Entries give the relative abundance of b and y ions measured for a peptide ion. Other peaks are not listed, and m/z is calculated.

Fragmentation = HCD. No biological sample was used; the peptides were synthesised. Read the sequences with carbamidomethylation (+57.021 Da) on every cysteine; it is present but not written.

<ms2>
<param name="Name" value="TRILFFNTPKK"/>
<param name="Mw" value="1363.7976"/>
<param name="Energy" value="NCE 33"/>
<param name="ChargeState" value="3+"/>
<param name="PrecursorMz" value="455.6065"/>
<ions>
<p moz="147.113" i="0.12" assignment="y1"/>
<p moz="186.634" i="0.02" assignment="y3(2+)"/>
<p moz="237.158" i="0.02" assignment="y4(2+)"/>
<p moz="258.156" i="0.25" assignment="b2"/>
<p moz="275.208" i="0.15" assignment="y2"/>
<p moz="367.713" i="0.02" assignment="y6(2+)"/>
<p moz="371.240" i="0.39" assignment="b3"/>
<p moz="372.261" i="0.68" assignment="y3"/>
<p moz="441.248" i="0.02" assignment="y7(2+)"/>
<p moz="473.308" i="0.21" assignment="y4"/>
<p moz="484.324" i="1.00" assignment="b4"/>
<p moz="587.351" i="0.26" assignment="y5"/>
<p moz="631.393" i="0.90" assignment="b5"/>
<p moz="734.420" i="0.15" assignment="y6"/>
<p moz="778.461" i="0.15" assignment="b6"/>
<p moz="881.488" i="0.04" assignment="y7"/>
<p moz="892.504" i="0.09" assignment="b7"/>
</ions>
</ms2>

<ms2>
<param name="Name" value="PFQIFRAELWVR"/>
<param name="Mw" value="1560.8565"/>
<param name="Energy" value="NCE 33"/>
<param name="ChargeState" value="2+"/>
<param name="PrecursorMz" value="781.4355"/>
<ions>
<p moz="175.119" i="1.00" assignment="y1"/>
<p moz="245.128" i="0.40" assignment="b2"/>
<p moz="373.187" i="0.60" assignment="b3"/>
<p moz="573.351" i="0.40" assignment="y4"/>
<p moz="773.430" i="0.80" assignment="y6"/>
<p moz="989.520" i="0.40" assignment="b8"/>
<p moz="1102.604" i="0.40" assignment="b9"/>
<p moz="1288.684" i="0.40" assignment="b10"/>
<p moz="1387.752" i="0.40" assignment="b11"/>
</ions>
</ms2>

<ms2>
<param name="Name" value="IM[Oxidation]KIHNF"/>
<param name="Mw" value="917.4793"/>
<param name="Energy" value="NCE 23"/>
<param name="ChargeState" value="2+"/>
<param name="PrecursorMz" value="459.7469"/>
<ions>
<p moz="166.086" i="0.21" assignment="y1"/>
<p moz="261.127" i="0.45" assignment="b2"/>
<p moz="280.129" i="0.30" assignment="y2"/>
<p moz="377.207" i="0.60" assignment="b6(2+)"/>
<p moz="389.222" i="0.07" assignment="b3"/>
<p moz="403.205" i="0.62" assignment="y6(2+)"/>
<p moz="417.188" i="0.25" assignment="y3"/>
<p moz="502.306" i="0.08" assignment="b4"/>
<p moz="530.272" i="0.21" assignment="y4"/>
<p moz="639.365" i="0.31" assignment="b5"/>
<p moz="658.367" i="1.00" assignment="y5"/>
<p moz="753.408" i="0.05" assignment="b6"/>
<p moz="805.403" i="0.43" assignment="y6"/>
</ions>
</ms2>